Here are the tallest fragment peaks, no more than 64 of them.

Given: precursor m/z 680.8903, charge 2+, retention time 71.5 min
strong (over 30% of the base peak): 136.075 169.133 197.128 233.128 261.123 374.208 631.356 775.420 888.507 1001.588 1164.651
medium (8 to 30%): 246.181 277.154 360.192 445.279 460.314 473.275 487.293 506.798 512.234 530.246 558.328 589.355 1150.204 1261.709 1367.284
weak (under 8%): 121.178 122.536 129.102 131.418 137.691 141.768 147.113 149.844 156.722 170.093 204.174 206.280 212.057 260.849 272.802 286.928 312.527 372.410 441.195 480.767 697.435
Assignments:
261.123 → internal PY
888.507 → y8
775.420 → y7
1001.588 → y9
233.128 → internal PY-CO
374.208 → internal PYL
1164.651 → y10
169.133 → a2
197.128 → b2
136.075 → immonium Y
631.356 → y11(2+)
360.192 → b3
473.275 → b4
246.181 → y2
589.355 → y5
1261.709 → y11
460.314 → y4
277.154 → internal YL
558.328 → internal PYLLA
487.293 → internal PYLL
445.279 → a4
147.113 → y1
129.102 → y1-H2O
Proposed peptide: VPYLLADETIVK
Chance of being right: 99%
Next best: none found
Modified residues: none
Chemical formula: C64H105N13O19
Calculated monoisotopic mass: 1359.7650 Da
Mass error: +0.8 ppm
Protein: Light-harvesting protein (THSYN_30995, A0A2K8UII6)
Residues: 3-14
Species: Candidatus Thiodictyon
Order not fixed by the main ion series: A6-D7, T9-I10

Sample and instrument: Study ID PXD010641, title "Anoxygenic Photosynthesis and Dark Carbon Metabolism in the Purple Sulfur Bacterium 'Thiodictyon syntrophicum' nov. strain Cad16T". The sample was sourced from Candidatus Thiodictyon syntrophicum str. Cad16. Cell pellets lysed in sodium deoxycholate, sonicated, digested with iST kit; nanoLC C18 column, Q Exactive DDA, label-free quantification with MaxQuant. Sample details: strain: Cad16T; genome: GCA_002813775.1; material: cells from in situ dialysis bag culture; medium: autotrophic Pfennig's medium II; setting: Lake Cadagno chemocline, in situ. The digesting enzyme was trypsin. The fragmentation method was HCD, and the measurements were made on Q Exactive.